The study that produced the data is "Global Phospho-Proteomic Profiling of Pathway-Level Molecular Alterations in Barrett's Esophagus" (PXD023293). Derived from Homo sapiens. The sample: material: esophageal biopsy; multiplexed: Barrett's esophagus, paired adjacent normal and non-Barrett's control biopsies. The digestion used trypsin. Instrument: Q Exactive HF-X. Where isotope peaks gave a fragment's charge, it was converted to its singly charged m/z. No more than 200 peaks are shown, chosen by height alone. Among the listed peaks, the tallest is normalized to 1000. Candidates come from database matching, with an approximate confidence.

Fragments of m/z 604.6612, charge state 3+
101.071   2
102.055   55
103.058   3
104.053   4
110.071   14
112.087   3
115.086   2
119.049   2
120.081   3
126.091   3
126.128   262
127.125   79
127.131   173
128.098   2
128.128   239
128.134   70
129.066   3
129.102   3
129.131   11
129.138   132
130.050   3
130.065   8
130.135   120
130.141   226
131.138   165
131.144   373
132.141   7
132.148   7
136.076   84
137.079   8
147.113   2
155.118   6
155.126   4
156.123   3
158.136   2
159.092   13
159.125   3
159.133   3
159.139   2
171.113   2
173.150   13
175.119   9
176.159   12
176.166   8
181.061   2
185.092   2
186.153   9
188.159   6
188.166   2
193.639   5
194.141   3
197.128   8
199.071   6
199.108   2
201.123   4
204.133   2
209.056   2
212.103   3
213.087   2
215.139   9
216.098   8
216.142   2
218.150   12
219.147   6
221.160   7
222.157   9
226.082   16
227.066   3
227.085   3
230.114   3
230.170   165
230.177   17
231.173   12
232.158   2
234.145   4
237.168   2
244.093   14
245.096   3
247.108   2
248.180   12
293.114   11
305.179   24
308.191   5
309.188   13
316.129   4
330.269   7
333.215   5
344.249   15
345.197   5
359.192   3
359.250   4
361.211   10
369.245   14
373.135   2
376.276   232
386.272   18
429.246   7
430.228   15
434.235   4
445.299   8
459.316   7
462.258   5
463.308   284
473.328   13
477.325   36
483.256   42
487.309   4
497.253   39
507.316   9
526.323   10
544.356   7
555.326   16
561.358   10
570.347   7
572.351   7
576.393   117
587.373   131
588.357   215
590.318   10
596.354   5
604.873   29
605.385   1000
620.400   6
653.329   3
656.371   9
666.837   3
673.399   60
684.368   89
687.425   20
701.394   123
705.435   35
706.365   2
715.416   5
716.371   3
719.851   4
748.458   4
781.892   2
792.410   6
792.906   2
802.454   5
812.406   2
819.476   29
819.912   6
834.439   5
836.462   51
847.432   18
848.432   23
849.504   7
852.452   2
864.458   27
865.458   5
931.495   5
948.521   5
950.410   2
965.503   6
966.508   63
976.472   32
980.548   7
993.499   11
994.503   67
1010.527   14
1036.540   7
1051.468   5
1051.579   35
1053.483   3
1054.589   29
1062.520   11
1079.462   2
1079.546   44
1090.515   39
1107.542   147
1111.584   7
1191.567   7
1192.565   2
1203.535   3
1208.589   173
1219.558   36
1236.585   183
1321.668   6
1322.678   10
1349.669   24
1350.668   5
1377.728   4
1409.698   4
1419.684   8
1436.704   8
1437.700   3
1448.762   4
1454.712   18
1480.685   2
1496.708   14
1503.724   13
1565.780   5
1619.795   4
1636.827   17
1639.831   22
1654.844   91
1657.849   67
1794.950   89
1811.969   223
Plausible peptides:
* (tmt)-RWEYENELSK(tmt)	confident, 99%
Elemental formula: C76[13C]8H128N18[15N]2O24
Calculated mass: 1810.9619 Da
Precursor error: -0.1 ppm
Share of listed intensity explained: 63%
Bonds covered: 9 of 9
Neutral mass: 1810.962 Da
Marked peaks: 102.055 immonium E, 103.058 immonium E 13C, 112.087 immonium R-NH3, 126.128 tag reporter, 127.125 tag reporter, 127.131 tag reporter, 128.128 tag reporter, 128.134 tag reporter, 129.131 tag reporter, 129.138 tag reporter, 130.135 tag reporter, 130.141 tag reporter, 131.138 tag reporter, 131.144 tag reporter, 132.141 tag reporter 13C, 132.148 tag reporter 13C, 136.076 immonium Y, 137.079 immonium Y 13C, 159.092 immonium W, 193.639 b1(2+), 201.123 LS internal, 216.098 EN-CO internal, 226.082 EN-H2O internal, 227.085 EN-H2O internal 13C, 230.170 whole tag, 231.173 whole tag 13C, 232.158 y2(2+), 244.093 EN internal, 245.096 EN internal 13C, 293.114 EY internal, 316.129 WE internal, 359.250 y1-NH3, 373.135 ENE internal, 376.276 y1, 386.272 b1, 445.299 y2-H2O, 463.308 y2, 497.253 b5(2+), 544.356 a2, 555.326 b2-NH3, 572.351 b2, 576.393 y3, 673.399 a3, 684.368 b3-NH3, 687.425 y4-H2O, 701.394 b3, 705.435 y4, 802.454 y5-NH3, 819.476 y5, 836.462 a4, 847.432 b4-NH3, 864.458 b4, 865.458 b4 13C, 931.495 y6-NH3, 948.521 y6, 965.503 a5, 976.472 b5-NH3, 993.499 b5, 1079.546 a6, 1090.515 b6-NH3, 1107.542 b6, 1111.584 y7, 1208.589 a7, 1219.558 b7-NH3, 1236.585 b7, 1321.668 a8, 1322.678 a8 13C, 1349.669 b8, 1350.668 b8 13C, 1419.684 b9-NH3, 1436.704 b9, 1437.700 b9 13C, 1811.969 precursor